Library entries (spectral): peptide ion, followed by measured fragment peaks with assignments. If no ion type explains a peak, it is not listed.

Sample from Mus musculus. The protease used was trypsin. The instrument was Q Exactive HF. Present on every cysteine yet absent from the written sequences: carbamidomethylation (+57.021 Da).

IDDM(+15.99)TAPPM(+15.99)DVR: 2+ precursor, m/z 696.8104
<peaks>
175.119/8 <y1>
201.123/4 <a2>
229.118/5 <b2>
231.080/2 <int. M(+15.99)T-H2O>
249.090/5 <int. M(+15.99)T>
263.069/9 <int. DM(+15.99)>
274.187/29 <y2>
344.145/14 <b3>
346.106/6 <int. DM(+15.99)T-H2O>
364.116/5 <int. DM(+15.99)T>
365.681/10 <y6²⁺>
378.095/7 <int. DDM(+15.99)>
389.213/2 <y3>
435.154/2 <int. DM(+15.99)TA>
457.175/4 <int. PPM(+15.99)D>
479.143/4 <int. DDM(+15.99)T>
491.179/3 <b4>
569.303/2 <y5-CH4SO>
574.214/2 <b5-H2O>
599.265/5 <b6-CH4SO>
633.302/7 <y5>
645.256/6 <b6-H2O>
663.264/2 <b6>
666.356/47 <y6-CH4SO>
712.345/1 <y6-H2O>
713.328/2 <y6-NH3>
730.355/100 <y6>
737.392/11 <y7-CH4SO>
801.392/22 <y7>
838.438/8 <y8-CH4SO>
884.426/2 <y8-H2O>
902.440/16 <y8>
</peaks>
P(correct): 0.99